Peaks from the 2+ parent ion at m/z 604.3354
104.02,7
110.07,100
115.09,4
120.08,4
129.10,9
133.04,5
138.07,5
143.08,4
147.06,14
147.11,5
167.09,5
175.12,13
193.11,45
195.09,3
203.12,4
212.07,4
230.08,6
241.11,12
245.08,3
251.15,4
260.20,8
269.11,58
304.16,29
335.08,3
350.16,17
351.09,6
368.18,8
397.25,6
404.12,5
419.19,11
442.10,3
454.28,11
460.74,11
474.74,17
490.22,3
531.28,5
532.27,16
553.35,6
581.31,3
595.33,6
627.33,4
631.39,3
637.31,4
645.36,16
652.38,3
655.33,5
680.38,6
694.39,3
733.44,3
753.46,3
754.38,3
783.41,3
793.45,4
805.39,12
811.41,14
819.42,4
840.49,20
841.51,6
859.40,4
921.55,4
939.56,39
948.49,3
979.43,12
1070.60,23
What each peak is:
147.11	y_1 +K
260.20	y_2 +L
397.25	y_3 +H
454.28	y_4 +G
553.35	y_5 +V
753.46	y_7 +SI
840.49	y_8 +S
939.56	y_9 +V
1070.60	y_10 +M
269.11	b_2 +HM
368.18	b_3 +V
655.33	b_6 +SSI
811.41	b_8 +VG
474.74	b_9++ +H
531.28	b_10++ +L
129.10	y_1-H2O
921.55	y_9-H2O
350.16	b_3-H2O
637.31	b_6-H2O
241.11	a_2
627.33	a_6
783.41	a_8
595.33	precursor-H2O++
167.09	GH-CO internal
195.09	GH internal
251.15	HL internal
110.07	H immonium
Best hit: HMVSSIVGHLK - very high
Molecular formula: C53H90N16O14S; Mass error: +1.6 ppm; Matched intensity: 58%; Cleavages seen: 9 of 10; Protein's organism: Homo sapiens; Observed mass: 1206.656 Da

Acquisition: The biological material was derived from Homo sapiens. The sample: material: ejaculated spermatozoa. Peptides were generated by digestion with trypsin. Which fragmentation method? HCD.